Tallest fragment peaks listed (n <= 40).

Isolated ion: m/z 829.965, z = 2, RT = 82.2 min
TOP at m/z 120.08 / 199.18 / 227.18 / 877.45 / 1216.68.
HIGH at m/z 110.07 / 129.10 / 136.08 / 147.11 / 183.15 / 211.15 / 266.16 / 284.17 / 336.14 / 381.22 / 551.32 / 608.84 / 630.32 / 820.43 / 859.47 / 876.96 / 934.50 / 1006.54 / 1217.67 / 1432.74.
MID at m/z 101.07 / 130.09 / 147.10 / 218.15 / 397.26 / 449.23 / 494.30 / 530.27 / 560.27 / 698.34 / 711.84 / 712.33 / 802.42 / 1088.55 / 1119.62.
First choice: ILTDPLFSDFLIHK [almost certain]
Mods: none
Share of listed intensity explained: 62%
Protein: N-acyl-phosphatidylethanolamine-hydrolyzing phospholipase D, mitochondrial (FMP30, Q02883)
Protein positions: 225-238
Species: Saccharomyces cerevisiae
Precursor neutral mass: 1657.915 Da
Residues the ladder does not order: T3-D4, S8-L11
Ions assigned: {"199.18": "a2", "120.08": "immonium F", "1216.68": "y10", "227.18": "b2", "859.47": "y7", "1006.54": "y8", "284.17": "y2", "608.84": "y10++", "183.15": "PL-CO internal", "129.10": "y1-H2O", "147.11": "y1", "211.15": "PL internal", "110.07": "immonium H", "1432.74": "y12", "266.16": "y2-H2O", "551.32": "y9-H2O++", "130.09": "y1-NH3", "1119.62": "y9", "397.26": "y3"}

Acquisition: The sample originates from Saccharomyces cerevisiae. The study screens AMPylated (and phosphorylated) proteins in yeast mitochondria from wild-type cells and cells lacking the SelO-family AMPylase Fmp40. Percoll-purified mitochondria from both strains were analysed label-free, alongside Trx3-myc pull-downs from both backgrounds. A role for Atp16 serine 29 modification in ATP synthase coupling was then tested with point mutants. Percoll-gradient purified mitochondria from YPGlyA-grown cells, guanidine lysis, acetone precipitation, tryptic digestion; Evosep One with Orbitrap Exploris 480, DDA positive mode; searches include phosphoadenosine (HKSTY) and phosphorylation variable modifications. Sample conditions: material: mitochondria; genotype: fmp40 deletion; method: Orbitrap Exploris 480, DDA positive mode. Cleaved with trypsin. The data were collected using HCD fragmentation.